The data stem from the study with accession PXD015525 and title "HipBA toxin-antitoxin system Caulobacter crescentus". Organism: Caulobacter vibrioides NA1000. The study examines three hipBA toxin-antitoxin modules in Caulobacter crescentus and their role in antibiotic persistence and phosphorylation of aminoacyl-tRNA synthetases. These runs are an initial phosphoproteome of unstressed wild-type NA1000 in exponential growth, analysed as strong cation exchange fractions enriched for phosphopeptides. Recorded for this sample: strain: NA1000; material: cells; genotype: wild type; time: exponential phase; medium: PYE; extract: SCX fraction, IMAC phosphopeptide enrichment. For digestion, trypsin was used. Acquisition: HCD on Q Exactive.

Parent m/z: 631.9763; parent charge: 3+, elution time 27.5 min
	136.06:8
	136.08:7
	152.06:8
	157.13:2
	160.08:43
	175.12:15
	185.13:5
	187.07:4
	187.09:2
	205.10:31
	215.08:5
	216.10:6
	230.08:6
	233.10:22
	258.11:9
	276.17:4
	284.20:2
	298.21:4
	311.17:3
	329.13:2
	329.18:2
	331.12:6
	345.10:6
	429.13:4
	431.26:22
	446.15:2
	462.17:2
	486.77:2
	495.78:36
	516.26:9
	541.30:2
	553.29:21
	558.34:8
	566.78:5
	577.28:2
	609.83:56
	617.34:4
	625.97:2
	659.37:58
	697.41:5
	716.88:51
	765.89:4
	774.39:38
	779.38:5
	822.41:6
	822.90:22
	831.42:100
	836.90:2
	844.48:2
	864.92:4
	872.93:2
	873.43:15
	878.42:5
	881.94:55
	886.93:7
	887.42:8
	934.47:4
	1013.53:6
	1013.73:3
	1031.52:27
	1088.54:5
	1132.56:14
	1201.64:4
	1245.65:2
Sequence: MTNDDVLDEFRAAGALR
Probability: 99%
Mods: none
Chemical formula: C79H128N24O28S
Mass error: +1.1 ppm
Bonds covered: 11 of 16
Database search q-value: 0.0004
Source protein: Orotate phosphoribosyltransferase (pyrE, B8H621)
Taxon: Caulobacter vibrioides
Order not shown by the fragments: F10-R11, A12-L16
Explained peaks:
  175.12 y1
  558.34 y6
  431.26 y8++
  495.78 y9++
  553.29 y10++
  609.83 y11++
  659.37 y12++
  716.88 y13++
  774.39 y14++
  831.42 y15++
  881.94 y16++
  233.10 b2
  462.17 b4
  697.41 y7-NH3
  844.48 y8-NH3
  486.77 y9-H2O++
  1088.54 y10-NH3
  1201.64 y11-NH3
  765.89 y14-NH3++
  822.41 y15-H2O++
  822.90 y15-NH3++
  872.93 y16-H2O++
  873.43 y16-NH3++
  215.08 b2-H2O
  329.13 b3-H2O
  205.10 a2
  625.97 precursor-H2O+++
  157.13 internal AL-CO
  185.13 internal AL
  216.10 internal TN
  230.08 internal ND
  331.12 internal TND
  345.10 internal NDD
  446.15 internal TNDD